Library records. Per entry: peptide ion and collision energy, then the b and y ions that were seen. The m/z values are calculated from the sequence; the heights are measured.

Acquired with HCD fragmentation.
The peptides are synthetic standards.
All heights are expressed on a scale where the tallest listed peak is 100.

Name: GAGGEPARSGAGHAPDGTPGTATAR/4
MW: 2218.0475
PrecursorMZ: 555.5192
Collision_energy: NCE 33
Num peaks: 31
129.066 30 b(2)
175.119 8 y(1)
186.087 7 b(3)
246.156 4 y(2)
337.185 74 y(7)(2+)
347.204 13 y(3)
372.151 5 b(5)
418.241 18 y(4)
519.289 27 y(5)
522.259 28 y(11)(2+)
553.260 12 b(13)(2+)
557.778 9 y(12)(2+)
576.310 54 y(6)
588.779 24 b(14)(2+)
616.642 10 y(20)(3+)
673.363 100 y(7)
678.663 5 y(22)(3+)
694.819 9 b(16)(2+)
696.342 6 b(8)
697.670 54 y(23)(3+)
723.329 19 b(17)(2+)
773.853 17 b(18)(2+)
831.432 19 y(9)
840.396 17 b(10)
924.459 3 y(20)(2+)
946.459 9 y(10)
968.454 5 b(12)
1043.512 71 y(11)
1105.513 7 b(13)
1114.549 9 y(12)
1176.550 17 b(14)

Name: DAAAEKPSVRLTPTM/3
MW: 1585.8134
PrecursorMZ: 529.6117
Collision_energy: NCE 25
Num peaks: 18
150.058 50 y(1)
187.071 21 b(2)
251.106 3 y(2)
258.108 11 b(3)
329.146 5 b(4)
348.159 9 y(3)
458.188 3 b(5)
501.276 2 y(9)(2+)
513.272 2 b(10)(2+)
565.324 3 y(10)(2+)
569.814 1 b(11)(2+)
620.338 43 b(12)(2+)
629.845 2 y(11)(2+)
665.363 13 y(12)(2+)
668.865 1 b(13)(2+)
700.882 42 y(13)(2+)
719.388 100 b(14)(2+)
1001.545 5 y(9)

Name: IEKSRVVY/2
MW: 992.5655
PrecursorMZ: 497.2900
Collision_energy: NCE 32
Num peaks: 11
182.081 41 y(1)
243.134 21 b(2)
357.219 5 b(6)(2+)
376.227 23 y(6)(2+)
406.753 11 b(7)(2+)
440.748 13 y(7)(2+)
536.319 4 y(4)
623.351 34 y(5)
713.430 5 b(6)
751.446 100 y(6)
880.489 56 y(7)

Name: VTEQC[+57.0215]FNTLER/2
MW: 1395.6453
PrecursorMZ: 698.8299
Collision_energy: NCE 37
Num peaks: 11
175.119 47 y(1)
201.123 22 b(2)
304.162 15 y(2)
417.246 13 y(3)
518.293 25 y(4)
632.336 51 y(5)
779.405 60 y(6)
939.435 100 y(7)
1067.494 51 y(8)
1196.536 41 y(9)
1297.584 15 y(10)

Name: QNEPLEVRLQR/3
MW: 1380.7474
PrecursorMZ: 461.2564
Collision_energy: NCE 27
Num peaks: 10
175.119 3 y(1)
243.109 3 b(2)
286.685 2 y(4)(2+)
336.219 30 y(5)(2+)
372.151 2 b(3)
400.741 18 y(6)(2+)
457.283 27 y(7)(2+)
505.809 100 y(8)(2+)
570.330 26 y(9)(2+)
627.352 13 y(10)(2+)

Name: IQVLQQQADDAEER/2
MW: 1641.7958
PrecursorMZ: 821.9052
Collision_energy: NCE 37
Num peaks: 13
175.119 25 y(1)
242.150 100 b(2)
304.162 29 y(2)
341.218 43 b(3)
504.241 37 y(4)
619.268 29 y(5)
734.295 10 y(6)
805.332 17 y(7)
933.391 10 y(8)
1061.449 22 y(9)
1189.508 23 y(10)
1302.592 30 y(11)
1401.661 15 y(12)

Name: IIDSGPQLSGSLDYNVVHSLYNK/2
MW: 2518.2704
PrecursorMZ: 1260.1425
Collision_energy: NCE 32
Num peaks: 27
147.113 4 y(1)
227.175 19 b(2)
261.156 25 y(2)
342.202 6 b(3)
424.219 35 y(3)
486.256 13 b(5)
537.303 24 y(4)
624.335 61 y(5)
676.336 4 y(11)(2+)
711.367 34 b(7)
761.394 100 y(6)
824.451 19 b(8)
860.462 43 y(7)
959.531 13 y(8)
1017.518 38 y(18)(2+)
1046.029 17 y(19)(2+)
1073.574 23 y(9)
1089.545 17 y(20)(2+)
1147.058 13 y(21)(2+)
1236.637 37 y(10)
1283.648 5 b(13)
1351.664 17 y(11)
1464.748 15 y(12)
1551.780 5 y(13)
1608.802 25 y(14)
1695.834 33 y(15)
1808.918 6 y(16)

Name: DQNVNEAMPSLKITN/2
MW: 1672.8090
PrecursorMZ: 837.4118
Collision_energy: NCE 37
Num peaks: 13
133.061 31 y(1)
234.108 14 y(2)
244.093 100 b(2)
347.193 2 y(3)
358.136 48 b(3)
457.204 19 b(4)
475.287 18 y(4)
588.372 5 y(5)
675.404 2 y(6)
700.290 4 b(6)
772.456 23 y(7)
903.497 4 y(8)
1217.620 2 y(11)